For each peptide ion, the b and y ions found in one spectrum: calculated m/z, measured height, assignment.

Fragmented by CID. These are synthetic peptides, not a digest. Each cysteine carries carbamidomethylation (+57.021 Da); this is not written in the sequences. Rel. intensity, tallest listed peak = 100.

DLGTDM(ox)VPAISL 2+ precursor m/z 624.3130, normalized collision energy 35
> moz=219.134 | ab=37.7 | assignment=y2+
> moz=229.118 | ab=2.7 | assignment=b2+
> moz=286.140 | ab=0.7 | assignment=b3+
> moz=332.218 | ab=1.7 | assignment=y3+
> moz=387.187 | ab=2.8 | assignment=b4+
> moz=403.255 | ab=1.9 | assignment=y4+
> moz=500.308 | ab=66.1 | assignment=y5+
> moz=502.214 | ab=6.8 | assignment=b5+
> moz=599.376 | ab=8.7 | assignment=y6+
> moz=649.250 | ab=10.2 | assignment=b6+
> moz=746.412 | ab=1.7 | assignment=y7+
> moz=748.318 | ab=53.4 | assignment=b7+
> moz=845.371 | ab=1.4 | assignment=b8+
> moz=916.408 | ab=10.4 | assignment=b9+
> moz=962.486 | ab=0.9 | assignment=y9+
> moz=1019.508 | ab=0.6 | assignment=y10+
> moz=1029.492 | ab=100.0 | assignment=b10+
> moz=1116.524 | ab=7.7 | assignment=b11+

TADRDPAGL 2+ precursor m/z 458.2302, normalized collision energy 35
> moz=132.102 | ab=2.7 | assignment=y1+
> moz=173.092 | ab=18.0 | assignment=b2+
> moz=189.123 | ab=42.2 | assignment=y2+
> moz=260.160 | ab=1.8 | assignment=y3+
> moz=280.127 | ab=0.1 | assignment=b5++
> moz=288.119 | ab=4.4 | assignment=b3+
> moz=314.674 | ab=0.1 | assignment=y6++
> moz=328.654 | ab=1.7 | assignment=b6++
> moz=357.213 | ab=23.8 | assignment=y4+
> moz=364.172 | ab=12.6 | assignment=b7++
> moz=372.188 | ab=0.6 | assignment=y7++
> moz=392.683 | ab=44.5 | assignment=b8++
> moz=407.706 | ab=4.6 | assignment=y8++
> moz=444.220 | ab=5.6 | assignment=b4+
> moz=472.240 | ab=4.2 | assignment=y5+
> moz=559.247 | ab=25.8 | assignment=b5+
> moz=628.341 | ab=8.2 | assignment=y6+
> moz=656.300 | ab=5.0 | assignment=b6+
> moz=727.337 | ab=100.0 | assignment=b7+
> moz=743.368 | ab=66.0 | assignment=y7+
> moz=784.358 | ab=33.1 | assignment=b8+
> moz=814.405 | ab=2.6 | assignment=y8+

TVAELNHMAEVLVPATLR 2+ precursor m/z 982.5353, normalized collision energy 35
> moz=288.203 | ab=0.4 | assignment=y2+
> moz=389.251 | ab=1.1 | assignment=y3+
> moz=401.203 | ab=1.4 | assignment=b4+
> moz=460.288 | ab=1.5 | assignment=y4+
> moz=484.237 | ab=0.1 | assignment=b9++
> moz=499.306 | ab=0.4 | assignment=y9++
> moz=514.287 | ab=1.6 | assignment=b5+
> moz=557.341 | ab=100.0 | assignment=y5+
> moz=600.344 | ab=0.6 | assignment=y11++
> moz=628.330 | ab=0.8 | assignment=b6+
> moz=656.409 | ab=24.9 | assignment=y6+
> moz=668.874 | ab=4.2 | assignment=y12++
> moz=704.369 | ab=0.2 | assignment=b13++
> moz=725.895 | ab=3.1 | assignment=y13++
> moz=765.389 | ab=12.5 | assignment=b7+
> moz=769.493 | ab=23.1 | assignment=y7+
> moz=782.437 | ab=3.0 | assignment=y14++
> moz=788.414 | ab=0.2 | assignment=b15++
> moz=838.937 | ab=0.9 | assignment=b16++
> moz=846.959 | ab=7.3 | assignment=y15++
> moz=868.561 | ab=23.7 | assignment=y8+
> moz=895.479 | ab=0.7 | assignment=b17++
> moz=896.429 | ab=20.5 | assignment=b8+
> moz=967.467 | ab=10.2 | assignment=b9+
> moz=997.604 | ab=16.0 | assignment=y9+
> moz=1068.641 | ab=42.9 | assignment=y10+
> moz=1096.509 | ab=16.8 | assignment=b10+
> moz=1195.578 | ab=23.2 | assignment=b11+
> moz=1199.682 | ab=29.7 | assignment=y11+
> moz=1308.662 | ab=28.3 | assignment=b12+
> moz=1336.741 | ab=22.5 | assignment=y12+
> moz=1407.730 | ab=80.8 | assignment=b13+
> moz=1450.783 | ab=13.6 | assignment=y13+
> moz=1504.783 | ab=1.0 | assignment=b14+
> moz=1563.868 | ab=2.8 | assignment=y14+
> moz=1575.820 | ab=1.8 | assignment=b15+
> moz=1676.868 | ab=0.8 | assignment=b16+
> moz=1692.910 | ab=0.6 | assignment=y15+
> moz=1763.947 | ab=0.6 | assignment=y16+
> moz=1789.952 | ab=1.1 | assignment=b17+

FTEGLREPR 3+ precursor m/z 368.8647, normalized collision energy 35
> moz=136.589 | ab=0.3 | assignment=y2++
> moz=175.119 | ab=1.7 | assignment=y1+
> moz=201.111 | ab=0.5 | assignment=y3++
> moz=249.123 | ab=29.1 | assignment=b2+
> moz=272.172 | ab=51.5 | assignment=y2+
> moz=279.161 | ab=1.0 | assignment=y4++
> moz=335.703 | ab=1.3 | assignment=y5++
> moz=352.690 | ab=1.5 | assignment=b6++
> moz=364.214 | ab=0.3 | assignment=y6++
> moz=378.166 | ab=0.6 | assignment=b3+
> moz=401.214 | ab=0.8 | assignment=y3+
> moz=417.211 | ab=9.9 | assignment=b7++
> moz=428.735 | ab=2.8 | assignment=y7++
> moz=435.187 | ab=0.4 | assignment=b4+
> moz=465.738 | ab=0.4 | assignment=b8++
> moz=479.259 | ab=100.0 | assignment=y8++
> moz=548.271 | ab=0.1 | assignment=b5+
> moz=557.315 | ab=0.4 | assignment=y4+
> moz=670.399 | ab=0.1 | assignment=y5+
> moz=704.373 | ab=0.2 | assignment=b6+

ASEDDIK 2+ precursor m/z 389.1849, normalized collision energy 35
> moz=147.113 | ab=9.9 | assignment=y1+
> moz=159.076 | ab=27.0 | assignment=b2+
> moz=260.197 | ab=56.8 | assignment=y2+
> moz=288.119 | ab=4.9 | assignment=b3+
> moz=310.150 | ab=7.3 | assignment=y5++
> moz=353.666 | ab=10.1 | assignment=y6++
> moz=375.224 | ab=4.7 | assignment=y3+
> moz=403.146 | ab=1.8 | assignment=b4+
> moz=490.251 | ab=25.1 | assignment=y4+
> moz=518.173 | ab=34.9 | assignment=b5+
> moz=619.293 | ab=100.0 | assignment=y5+
> moz=631.257 | ab=5.6 | assignment=b6+
> moz=706.325 | ab=19.8 | assignment=y6+

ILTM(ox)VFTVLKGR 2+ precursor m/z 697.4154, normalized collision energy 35
> moz=227.175 | ab=4.9 | assignment=b2+
> moz=232.140 | ab=10.7 | assignment=y2+
> moz=328.223 | ab=5.6 | assignment=b3+
> moz=337.221 | ab=1.7 | assignment=y6++
> moz=360.235 | ab=14.7 | assignment=y3+
> moz=410.756 | ab=2.1 | assignment=y7++
> moz=460.290 | ab=2.8 | assignment=y8++
> moz=473.319 | ab=27.8 | assignment=y4+
> moz=475.258 | ab=5.6 | assignment=b4+
> moz=533.807 | ab=17.4 | assignment=y9++
> moz=572.388 | ab=18.5 | assignment=y5+
> moz=574.327 | ab=11.5 | assignment=b5+
> moz=584.331 | ab=100.0 | assignment=y10++
> moz=610.360 | ab=4.0 | assignment=b11++
> moz=640.873 | ab=18.8 | assignment=y11++
> moz=673.436 | ab=40.8 | assignment=y6+
> moz=721.395 | ab=5.1 | assignment=b6+
> moz=820.504 | ab=64.3 | assignment=y7+
> moz=822.443 | ab=3.3 | assignment=b7+
> moz=919.572 | ab=30.1 | assignment=y8+
> moz=921.511 | ab=8.6 | assignment=b8+
> moz=1034.595 | ab=5.3 | assignment=b9+
> moz=1066.608 | ab=7.7 | assignment=y9+
> moz=1162.690 | ab=1.7 | assignment=b10+
> moz=1167.655 | ab=18.1 | assignment=y10+
> moz=1219.712 | ab=3.8 | assignment=b11+
> moz=1280.740 | ab=0.5 | assignment=y11+

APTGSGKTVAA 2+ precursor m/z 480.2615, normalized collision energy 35
> moz=161.092 | ab=9.1 | assignment=y2+
> moz=169.097 | ab=6.2 | assignment=b2+
> moz=260.160 | ab=0.8 | assignment=y3+
> moz=270.145 | ab=4.8 | assignment=b3+
> moz=300.161 | ab=0.2 | assignment=b7++
> moz=317.182 | ab=0.5 | assignment=y7++
> moz=327.166 | ab=2.9 | assignment=b4+
> moz=350.685 | ab=1.1 | assignment=b8++
> moz=361.208 | ab=1.0 | assignment=y4+
> moz=396.217 | ab=10.8 | assignment=y9++
> moz=400.219 | ab=8.5 | assignment=b9++
> moz=414.198 | ab=8.4 | assignment=b5+
> moz=435.738 | ab=44.9 | assignment=b10++
> moz=444.743 | ab=49.7 | assignment=y10++
> moz=471.220 | ab=100.0 | assignment=b6+
> moz=489.303 | ab=1.2 | assignment=y5+
> moz=546.325 | ab=8.7 | assignment=y6+
> moz=599.315 | ab=4.1 | assignment=b7+
> moz=633.357 | ab=9.3 | assignment=y7+
> moz=690.378 | ab=16.1 | assignment=y8+
> moz=700.362 | ab=4.1 | assignment=b8+
> moz=791.426 | ab=21.3 | assignment=y9+
> moz=799.431 | ab=21.6 | assignment=b9+
> moz=870.468 | ab=3.7 | assignment=b10+
> moz=888.479 | ab=0.6 | assignment=y10+

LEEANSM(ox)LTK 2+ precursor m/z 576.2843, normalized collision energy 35
> moz=243.134 | ab=34.5 | assignment=b2+
> moz=248.160 | ab=4.7 | assignment=y2+
> moz=298.160 | ab=0.1 | assignment=y5++
> moz=355.181 | ab=0.5 | assignment=y6++
> moz=361.245 | ab=4.4 | assignment=y3+
> moz=372.177 | ab=9.9 | assignment=b3+
> moz=390.700 | ab=0.4 | assignment=y7++
> moz=443.214 | ab=8.2 | assignment=b4+
> moz=455.221 | ab=4.4 | assignment=y8++
> moz=508.280 | ab=6.9 | assignment=y4+
> moz=519.742 | ab=5.1 | assignment=y9++
> moz=557.257 | ab=4.5 | assignment=b5+
> moz=595.312 | ab=13.8 | assignment=y5+
> moz=644.289 | ab=1.8 | assignment=b6+
> moz=709.355 | ab=27.8 | assignment=y6+
> moz=780.392 | ab=30.7 | assignment=y7+
> moz=791.324 | ab=1.9 | assignment=b7+
> moz=904.408 | ab=4.0 | assignment=b8+
> moz=909.435 | ab=100.0 | assignment=y8+
> moz=1005.456 | ab=6.2 | assignment=b9+
> moz=1038.477 | ab=4.1 | assignment=y9+

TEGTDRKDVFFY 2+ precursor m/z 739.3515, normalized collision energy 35
> moz=231.098 | ab=12.8 | assignment=b2+
> moz=288.119 | ab=3.8 | assignment=b3+
> moz=329.150 | ab=33.0 | assignment=y2+
> moz=389.167 | ab=2.0 | assignment=b4+
> moz=452.212 | ab=3.5 | assignment=b8++
> moz=476.218 | ab=7.9 | assignment=y3+
> moz=487.758 | ab=5.8 | assignment=y7++
> moz=501.746 | ab=12.2 | assignment=b9++
> moz=504.194 | ab=14.6 | assignment=b5+
> moz=545.272 | ab=1.4 | assignment=y8++
> moz=575.280 | ab=39.9 | assignment=b10++
> moz=575.286 | ab=39.9 | assignment=y4+
> moz=595.796 | ab=1.6 | assignment=y9++
> moz=624.306 | ab=85.2 | assignment=y10++
> moz=648.815 | ab=100.0 | assignment=b11++
> moz=660.295 | ab=7.4 | assignment=b6+
> moz=688.828 | ab=4.8 | assignment=y11++
> moz=690.313 | ab=0.8 | assignment=y5+
> moz=788.390 | ab=16.2 | assignment=b7+
> moz=818.408 | ab=3.0 | assignment=y6+
> moz=903.417 | ab=37.1 | assignment=b8+
> moz=974.509 | ab=34.4 | assignment=y7+
> moz=1002.485 | ab=65.0 | assignment=b9+
> moz=1089.536 | ab=2.9 | assignment=y8+
> moz=1149.553 | ab=51.4 | assignment=b10+
> moz=1190.584 | ab=0.9 | assignment=y9+
> moz=1247.605 | ab=9.6 | assignment=y10+
> moz=1296.622 | ab=1.7 | assignment=b11+
> moz=1376.648 | ab=0.1 | assignment=y11+

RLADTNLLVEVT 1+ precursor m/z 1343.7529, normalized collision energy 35
> moz=447.245 | ab=0.1 | assignment=y4+
> moz=456.257 | ab=50.5 | assignment=b4+
> moz=557.304 | ab=2.1 | assignment=b5+
> moz=560.329 | ab=0.1 | assignment=y5+
> moz=671.347 | ab=3.9 | assignment=b6+
> moz=673.413 | ab=0.1 | assignment=y6+
> moz=784.431 | ab=4.0 | assignment=b7+
> moz=888.504 | ab=0.1 | assignment=y8+
> moz=897.515 | ab=8.0 | assignment=b8+
> moz=996.584 | ab=9.9 | assignment=b9+
> moz=1003.531 | ab=0.2 | assignment=y9+
> moz=1074.568 | ab=0.1 | assignment=y10+
> moz=1125.626 | ab=100.0 | assignment=b10+
> moz=1187.652 | ab=0.1 | assignment=y11+
> moz=1224.695 | ab=43.2 | assignment=b11+